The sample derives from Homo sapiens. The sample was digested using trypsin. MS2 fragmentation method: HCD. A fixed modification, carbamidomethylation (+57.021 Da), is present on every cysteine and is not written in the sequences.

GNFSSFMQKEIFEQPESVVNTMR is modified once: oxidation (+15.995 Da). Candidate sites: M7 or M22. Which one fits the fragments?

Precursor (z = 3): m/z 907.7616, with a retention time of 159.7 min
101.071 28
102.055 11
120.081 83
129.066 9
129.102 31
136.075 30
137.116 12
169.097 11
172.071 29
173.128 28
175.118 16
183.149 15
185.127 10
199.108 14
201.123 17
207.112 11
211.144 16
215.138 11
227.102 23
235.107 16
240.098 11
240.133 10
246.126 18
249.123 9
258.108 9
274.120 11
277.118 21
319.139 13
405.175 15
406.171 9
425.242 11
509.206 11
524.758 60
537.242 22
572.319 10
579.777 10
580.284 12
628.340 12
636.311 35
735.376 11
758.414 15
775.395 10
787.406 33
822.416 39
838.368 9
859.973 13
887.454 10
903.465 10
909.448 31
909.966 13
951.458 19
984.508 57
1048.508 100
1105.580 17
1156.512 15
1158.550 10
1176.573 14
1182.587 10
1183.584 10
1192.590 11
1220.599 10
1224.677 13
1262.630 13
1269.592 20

The site that agrees with y9(2+) at 524.758, y7 at 822.416 and y9 at 1048.508 is M22 and not M7. Modified at M22: GNFSSFMQKEIFEQPESVVNTM(+15.99)R.

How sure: secure, 99%
Fragment ions: 1048.508 = y9, 120.081 = imm(F), 524.758 = y9(2+), 984.508 = y9-64, 822.416 = y7, 636.311 = y5, 172.071 = b2, 101.071 = imm(Q), 227.102 = internal PE, 537.242 = y4, 277.118 = internal FE, 1269.592 = b11, 951.458 = y8, 175.118 = y1, 235.107 = internal FS, 405.175 = internal FEQ, 1156.512 = b10, 758.414 = y7-64, 199.108 = internal PE-28, 1176.573 = y10, 319.139 = b3, 580.284 = y10-18(2+) isotope, 735.376 = y6, 240.098 = internal EQ-18, 102.055 = imm(E), 207.112 = internal FS-28, 887.454 = y8-64, 1158.550 = y19(2+), 579.777 = y10-18(2+), 258.108 = internal EQ, 249.123 = internal FE-28, 406.171 = b4